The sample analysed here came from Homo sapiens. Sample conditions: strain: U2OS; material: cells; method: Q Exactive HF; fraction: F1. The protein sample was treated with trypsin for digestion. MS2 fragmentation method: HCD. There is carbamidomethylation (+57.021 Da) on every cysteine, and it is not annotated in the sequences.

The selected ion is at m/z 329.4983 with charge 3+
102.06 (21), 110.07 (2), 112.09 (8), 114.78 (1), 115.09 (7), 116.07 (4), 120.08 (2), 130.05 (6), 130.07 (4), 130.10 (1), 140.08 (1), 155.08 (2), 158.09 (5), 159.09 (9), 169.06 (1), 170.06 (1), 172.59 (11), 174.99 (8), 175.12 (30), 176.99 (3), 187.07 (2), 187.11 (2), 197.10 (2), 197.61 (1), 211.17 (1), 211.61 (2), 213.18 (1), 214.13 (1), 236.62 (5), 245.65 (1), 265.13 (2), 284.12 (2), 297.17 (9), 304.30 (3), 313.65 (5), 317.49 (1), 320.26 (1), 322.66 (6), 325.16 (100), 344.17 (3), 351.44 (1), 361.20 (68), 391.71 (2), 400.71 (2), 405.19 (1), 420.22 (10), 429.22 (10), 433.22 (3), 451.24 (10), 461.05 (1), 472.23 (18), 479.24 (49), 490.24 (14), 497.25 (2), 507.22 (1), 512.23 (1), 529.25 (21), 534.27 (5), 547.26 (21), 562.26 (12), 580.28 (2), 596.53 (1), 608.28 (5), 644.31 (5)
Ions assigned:
a1+	102.06
Imm-R-NH3	112.09
internal-PG	155.08
y1-NH3+	158.09
Imm-W	159.09
b2-H2O+	169.06
y2-NH3++	172.59
y1+	175.12
b2+	187.07
b4-H2O++	211.61
internal-GR	214.13
y3-H2O++	236.62
y4-H2O++	265.13
internal-PGE	284.12
y5-H2O++	313.65
y5++	322.66
b3-H2O+	325.16
y2-NH3+	344.17
y2+	361.20
y6-H2O++	391.71
y6++	400.71
y7-H2O++	420.22
y7++	429.22
y3-H2O+	472.23
b5-H2O+	479.24
y3+	490.24
b5+	497.25
y4-H2O+	529.25
y4+	547.26
b6-H2O+	608.28
y5+	644.31
Ranked matches:
* EGRPGEWR 99%
Modified residues: none | Chemical formula: C42H63N15O13 | Calculated mass: 985.4730 Da | Mass error: +0.1 ppm | Intensity explained: 81% | Backbone bonds with an ion: 7 of 7 | Measured neutral mass: 985.473 Da | Order not shown by the fragments: none